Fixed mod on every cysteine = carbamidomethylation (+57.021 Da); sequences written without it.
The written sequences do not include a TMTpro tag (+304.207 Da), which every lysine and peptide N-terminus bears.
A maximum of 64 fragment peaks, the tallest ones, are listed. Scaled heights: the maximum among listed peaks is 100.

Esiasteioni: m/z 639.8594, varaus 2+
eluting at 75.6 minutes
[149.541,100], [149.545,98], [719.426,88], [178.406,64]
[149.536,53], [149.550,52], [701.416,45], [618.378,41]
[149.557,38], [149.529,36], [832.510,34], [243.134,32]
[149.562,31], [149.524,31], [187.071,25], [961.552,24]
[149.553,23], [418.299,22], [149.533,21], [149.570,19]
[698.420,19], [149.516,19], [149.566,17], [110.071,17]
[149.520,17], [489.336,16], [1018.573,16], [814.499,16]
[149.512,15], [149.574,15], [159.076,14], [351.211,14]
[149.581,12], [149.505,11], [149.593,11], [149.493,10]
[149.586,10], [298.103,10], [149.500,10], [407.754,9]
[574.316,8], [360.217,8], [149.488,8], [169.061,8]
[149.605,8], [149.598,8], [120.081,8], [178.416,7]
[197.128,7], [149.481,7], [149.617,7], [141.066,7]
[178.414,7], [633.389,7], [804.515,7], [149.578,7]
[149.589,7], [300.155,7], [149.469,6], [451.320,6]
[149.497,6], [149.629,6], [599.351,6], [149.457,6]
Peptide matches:
#1 LAETLEGEL - confident, 99%
Theoretical neutral mass: 1277.7039 Da; Error: +0.2 ppm; Taxon: Homo sapiens
Identified fragments: y2-H2O (243.134), y3-H2O (300.155), b1 (418.299), b2 (489.336), b3 (618.378), b4-H2O (701.416), b4 (719.426), a5 (804.515), b5-H2O (814.499), b5 (832.510), b6 (961.552), b7 (1018.573)

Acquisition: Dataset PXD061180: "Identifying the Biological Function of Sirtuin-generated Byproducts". Sample organism: Homo sapiens. Sample conditions: strain: HCT116; material: cell lysate; extract: soluble fraction after 48-58 °C heat gradient; multiplexed treatments: water control, O-acetyl-ADP-ribose, ADP-ribose, nicotinamide, NAD, AMP (1 mM each). Proteins were subjected to digestion with trypsin. The fragmentation method was HCD, and the measurements were made on Orbitrap Fusion Lumos.